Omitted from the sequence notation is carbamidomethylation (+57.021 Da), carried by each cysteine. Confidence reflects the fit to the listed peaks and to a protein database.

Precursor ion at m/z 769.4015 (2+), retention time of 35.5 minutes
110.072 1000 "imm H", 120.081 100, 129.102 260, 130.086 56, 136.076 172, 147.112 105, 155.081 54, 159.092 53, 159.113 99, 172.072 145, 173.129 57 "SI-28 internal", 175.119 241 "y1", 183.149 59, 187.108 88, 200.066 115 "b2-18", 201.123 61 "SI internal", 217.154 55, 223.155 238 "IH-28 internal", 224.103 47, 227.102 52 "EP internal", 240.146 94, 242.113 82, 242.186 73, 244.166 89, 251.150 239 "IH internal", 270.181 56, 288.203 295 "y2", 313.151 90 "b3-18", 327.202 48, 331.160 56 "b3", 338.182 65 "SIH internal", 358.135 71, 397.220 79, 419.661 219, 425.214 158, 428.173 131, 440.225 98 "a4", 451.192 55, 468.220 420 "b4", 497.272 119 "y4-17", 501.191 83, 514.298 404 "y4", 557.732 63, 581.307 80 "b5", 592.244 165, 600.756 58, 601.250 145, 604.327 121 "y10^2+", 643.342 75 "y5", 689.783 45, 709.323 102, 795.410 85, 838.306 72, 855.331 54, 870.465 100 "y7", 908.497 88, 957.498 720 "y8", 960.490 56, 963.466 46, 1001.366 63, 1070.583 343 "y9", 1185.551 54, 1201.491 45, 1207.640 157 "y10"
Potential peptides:
1. (carb)-SSIHISNLEPELR	firm, 99%
Calculated mass: 1536.7896 Da | Error: -0.8 ppm | Source protein: Sideroflexin-3 (SFXN3, Q9BWM7) | Location: 290-302 | Organism: Homo sapiens | Measured neutral mass: 1536.788 Da | Order taken from the database: S1-I3, N7-L8, P10-E11

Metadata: Species: Homo sapiens. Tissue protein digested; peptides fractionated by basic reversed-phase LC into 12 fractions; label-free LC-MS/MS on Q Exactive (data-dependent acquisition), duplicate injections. Experimental condition: material: lung tissue; clinical group: lung squamous cell carcinoma tumor; method: label-free LC-MS/MS, Q Exactive, basic reversed-phase fractionation; fraction: bRPLC fraction 11. The sample was digested using trypsin. The peptide ions were fragmented by HCD.